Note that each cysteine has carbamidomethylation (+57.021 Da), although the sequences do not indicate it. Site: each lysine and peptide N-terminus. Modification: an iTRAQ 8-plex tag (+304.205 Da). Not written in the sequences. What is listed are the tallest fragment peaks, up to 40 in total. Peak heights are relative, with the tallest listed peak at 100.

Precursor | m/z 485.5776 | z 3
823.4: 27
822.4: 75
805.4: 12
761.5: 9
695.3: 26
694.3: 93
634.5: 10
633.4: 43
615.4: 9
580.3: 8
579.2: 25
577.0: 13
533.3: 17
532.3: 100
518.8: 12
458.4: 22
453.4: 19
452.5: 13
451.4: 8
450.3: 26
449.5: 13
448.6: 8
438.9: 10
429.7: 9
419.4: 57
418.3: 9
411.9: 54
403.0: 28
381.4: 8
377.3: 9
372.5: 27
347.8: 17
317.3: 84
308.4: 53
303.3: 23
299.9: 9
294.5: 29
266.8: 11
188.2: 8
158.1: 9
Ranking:
- NLTQDEM(+15.99)QR (99%)
Elemental formula: C51[13C]7H99N18[15N]O22S
Calculated monoisotopic mass: 1453.7138 Da
Precursor error: -1.9 ppm
Intensity explained: 80%
Protein: Eukaryotic translation initiation factor 3 subunit A (Eif3a, Q1JU68)
Explained peaks:
158.1	y1-NH3
303.3	y2
317.3	b3(2+)
347.8	y5(2+)
372.5	b4-H2O(2+)
381.4	b4(2+)
411.9	y6(2+)
419.4	b1
429.7	b5-H2O(2+)
438.9	b5(2+)
450.3	y3
451.4	y3 M+1
453.4	y7-H2O(2+)
518.8	y8(2+)
532.3	b2
533.3	b2 M+1
577.0	b7(2+)
579.2	y4
580.3	y4 M+1
615.4	b3-H2O
633.4	b3
634.5	b3 M+1
694.3	y5
695.3	y5 M+1
761.5	b4
805.4	y6-NH3
822.4	y6
823.4	y6 M+1

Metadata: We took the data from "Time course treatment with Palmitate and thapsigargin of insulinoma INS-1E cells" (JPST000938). Sample organism: Rattus rattus. Experimental condition: material: INS-1E insulinoma cells; strain: INS-1E. Proteolytic enzyme: trypsin. Mass spectrometer: LTQ Orbitrap Velos. Fragmentation method: CID. Low-resolution MS/MS; allow 0.5 m/z on fragment masses.